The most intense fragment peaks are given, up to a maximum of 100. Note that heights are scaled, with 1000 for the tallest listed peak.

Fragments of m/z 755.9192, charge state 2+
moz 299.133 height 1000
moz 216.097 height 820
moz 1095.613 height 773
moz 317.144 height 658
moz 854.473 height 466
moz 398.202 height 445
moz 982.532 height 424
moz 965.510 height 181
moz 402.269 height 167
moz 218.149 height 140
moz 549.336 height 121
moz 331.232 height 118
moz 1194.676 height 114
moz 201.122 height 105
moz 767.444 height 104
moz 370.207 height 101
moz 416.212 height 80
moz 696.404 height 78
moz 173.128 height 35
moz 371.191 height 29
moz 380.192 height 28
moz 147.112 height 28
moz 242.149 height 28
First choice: TNTVLQSAFFALAK
Assignment confidence: 99%
Modifications: none
Monoisotopic mass: 1509.8191 Da
Precursor mass error: +3.1 ppm
Explained intensity: 97%
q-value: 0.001
Measured neutral mass: 1509.824 Da
Peaks accounted for: y1 (147.112) | y2-17 (201.122) | b2 (216.097) | y2 (218.149) | int(LQ) (242.149) | b3-18 (299.133) | b3 (317.144) | y3 (331.232) | b4-18 (398.202) | y4 (402.269) | b4 (416.212) | y5 (549.336) | y6 (696.404) | y7 (767.444) | y8 (854.473) | y9-17 (965.510) | y9 (982.532) | y10 (1095.613) | y11 (1194.676)

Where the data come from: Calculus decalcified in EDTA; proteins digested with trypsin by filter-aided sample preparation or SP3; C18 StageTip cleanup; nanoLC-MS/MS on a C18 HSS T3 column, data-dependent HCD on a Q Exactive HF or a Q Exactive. Sample conditions: organism: Homo sapiens; material: dental calculus (ancient). Enzymatic digestion was performed using trypsin. Mass spectrometer: Q Exactive HF.